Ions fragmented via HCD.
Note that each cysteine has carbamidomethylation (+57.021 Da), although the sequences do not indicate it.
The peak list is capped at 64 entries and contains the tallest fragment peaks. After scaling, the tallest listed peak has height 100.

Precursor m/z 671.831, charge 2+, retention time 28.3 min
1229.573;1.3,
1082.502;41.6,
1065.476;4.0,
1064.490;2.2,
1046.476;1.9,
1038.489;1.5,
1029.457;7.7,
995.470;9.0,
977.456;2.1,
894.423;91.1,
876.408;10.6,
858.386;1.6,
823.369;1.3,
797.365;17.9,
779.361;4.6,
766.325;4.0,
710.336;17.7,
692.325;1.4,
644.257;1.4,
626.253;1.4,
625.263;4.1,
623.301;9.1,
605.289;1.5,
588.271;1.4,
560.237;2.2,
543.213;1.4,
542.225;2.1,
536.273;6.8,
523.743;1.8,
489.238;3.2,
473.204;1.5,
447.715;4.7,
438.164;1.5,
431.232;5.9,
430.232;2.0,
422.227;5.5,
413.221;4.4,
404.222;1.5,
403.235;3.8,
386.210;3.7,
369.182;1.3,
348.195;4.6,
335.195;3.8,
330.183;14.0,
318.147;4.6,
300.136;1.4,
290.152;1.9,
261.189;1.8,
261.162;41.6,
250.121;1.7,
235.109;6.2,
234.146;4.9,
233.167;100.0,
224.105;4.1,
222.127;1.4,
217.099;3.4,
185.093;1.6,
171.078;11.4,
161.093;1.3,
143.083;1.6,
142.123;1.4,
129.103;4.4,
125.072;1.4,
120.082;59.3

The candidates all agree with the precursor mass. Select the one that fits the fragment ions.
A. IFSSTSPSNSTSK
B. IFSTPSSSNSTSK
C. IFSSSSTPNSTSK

Final answer: B, IFSTPSSSNSTSK.

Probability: 99%
Interpreted peaks:
ion	m/z
imm. F	120.082
y1-H2O	129.103
int. PS	185.093
int. FS-H2O	217.099
a2	233.167
y2	234.146
int. FS	235.109
b2	261.162
b3-H2O	330.183
y3	335.195
b3	348.195
y4	422.227
b4-H2O	431.232
y9²⁺	447.715
int. PSSSN	473.204
y10-H2O²⁺	489.238
y5	536.273
int. PSSSNS	560.237
y6-H2O	605.289
y6	623.301
y7-H2O	692.325
y7	710.336
y8-H2O	779.361
y8	797.365
y9-H2O	876.408
y9	894.423
y10-H2O	977.456
y10	995.470
y11-H2O	1064.490
y11-NH3	1065.476
y11	1082.502
y12	1229.573